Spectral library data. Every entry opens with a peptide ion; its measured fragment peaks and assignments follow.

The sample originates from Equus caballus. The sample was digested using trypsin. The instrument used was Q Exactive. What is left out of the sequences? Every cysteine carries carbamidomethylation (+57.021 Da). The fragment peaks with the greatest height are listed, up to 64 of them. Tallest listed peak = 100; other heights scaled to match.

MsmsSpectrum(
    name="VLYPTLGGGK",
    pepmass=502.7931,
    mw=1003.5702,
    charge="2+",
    data=[(120.08, 2), (127.09, 3), (136.08, 86, "imm. Y"), (141.27, 2), (144.24, 2), (152.29, 2), (158.23, 2), (158.71, 2), (181.10, 3, "internal-PT-H2O"), (185.16, 90, "a2"), (187.45, 2), (199.11, 4, "internal-PT"), (206.52, 2), (209.66, 3), (211.11, 2), (211.15, 2), (213.16, 70, "b2"), (233.13, 3, "internal-YP-CO"), (249.16, 3), (253.62, 2), (261.12, 5, "internal-YP"), (261.16, 5, "y3"), (269.95, 2), (290.07, 3), (295.67, 2), (315.18, 28, "y7++"), (318.18, 31, "y4"), (331.20, 4), (337.76, 2), (353.74, 3), (362.17, 3, "internal-YPT"), (396.72, 4, "y8++"), (431.26, 18, "y5"), (456.24, 3), (457.24, 3), (514.30, 3, "y6-H2O"), (520.92, 3), (523.42, 2), (532.31, 22, "y6"), (611.35, 5, "y7-H2O"), (629.36, 100, "y7"), (654.36, 3), (698.67, 3), (774.40, 3), (792.42, 52, "y8"), (896.00, 3), (905.50, 4, "y9")]
)
Posterior probability: 0.99

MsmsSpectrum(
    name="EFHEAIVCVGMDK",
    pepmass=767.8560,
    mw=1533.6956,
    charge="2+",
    data=[(104.05, 3, "imm. M"), (110.07, 100, "imm. H"), (120.08, 8, "imm. F"), (129.10, 19, "y1-H2O"), (130.09, 11, "y1-NH3"), (133.04, 6, "imm. C(cam)"), (136.08, 9), (138.07, 9), (147.11, 23, "y1"), (170.06, 3), (185.13, 6, "internal-AI"), (226.12, 5), (231.11, 6), (232.11, 8, "internal-VC-CO"), (239.11, 8, "internal-HE-CO"), (244.13, 3, "y2-H2O"), (249.10, 7, "internal-HE-H2O"), (249.12, 9, "a2"), (260.11, 11, "internal-VC"), (262.14, 31, "y2"), (267.11, 32, "internal-HE"), (285.13, 11, "internal-FH"), (289.13, 7), (306.16, 9), (317.13, 7, "internal-CVG"), (320.13, 7, "internal-HEA-H2O"), (334.15, 3), (338.14, 8, "internal-HEA"), (368.17, 8), (393.18, 13, "y3"), (396.17, 38, "b3-H2O"), (403.16, 3, "internal-VGMD"), (414.18, 70, "b3"), (450.20, 48, "y4"), (451.23, 6, "internal-HEAI"), (497.21, 9), (515.22, 6, "a4"), (525.21, 24, "b4-H2O"), (543.22, 26, "b4"), (549.27, 15, "y5"), (563.19, 3), (596.24, 23, "b5-H2O"), (614.26, 30, "b5"), (629.80, 80, "y11++"), (661.27, 3), (699.34, 3, "a6"), (703.33, 9, "y12++"), (708.32, 3), (709.29, 30, "y6"), (727.34, 23, "b6"), (735.35, 3), (750.34, 8), (758.85, 37, "p-H2O++"), (808.37, 43, "y7"), (826.41, 11, "b7"), (846.44, 3), (921.45, 33, "y8"), (949.99, 3), (986.45, 4, "b8"), (992.49, 62, "y9"), (1121.42, 3), (1121.53, 54, "y10"), (1142.52, 8, "b10"), (1258.58, 8, "y11")]
)
Posterior probability: 0.99

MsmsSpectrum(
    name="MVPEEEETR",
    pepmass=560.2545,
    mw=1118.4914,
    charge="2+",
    data=[(102.06, 12, "imm. E"), (104.05, 14, "imm. M"), (110.07, 10), (121.03, 9), (126.06, 24), (127.09, 2), (129.10, 10), (138.05, 17), (144.07, 18), (150.05, 3), (155.08, 2), (157.10, 3), (158.09, 3, "y1-NH3"), (158.10, 29), (167.03, 17), (168.07, 9), (175.12, 15, "y1"), (179.03, 6), (185.09, 6), (186.08, 26), (196.06, 2), (197.04, 10), (199.11, 25, "internal-PE-CO"), (201.09, 3), (201.11, 2), (203.12, 79, "a2"), (204.09, 21), (214.07, 6), (215.05, 2), (227.10, 25, "internal-PE"), (231.12, 14, "b2"), (244.17, 8), (247.11, 2), (259.14, 2, "y2-NH3"), (272.17, 57), (274.09, 43), (276.17, 17, "y2"), (314.13, 2), (318.18, 8), (334.08, 12), (334.11, 7), (342.13, 3), (349.03, 6), (356.14, 8, "internal-PEE"), (381.22, 3), (405.21, 6, "y3"), (436.19, 7, "y7-H2O++"), (445.17, 3), (445.20, 100, "y7++"), (447.73, 5), (491.25, 11), (532.31, 2), (534.25, 10, "y4"), (613.29, 3), (645.28, 2, "y5-H2O"), (663.29, 38, "y5"), (670.31, 6), (720.33, 3), (738.34, 9), (774.33, 5, "y6-H2O"), (788.32, 3), (792.34, 33, "y6"), (889.39, 85, "y7"), (981.50, 53)]
)
Posterior probability: 0.99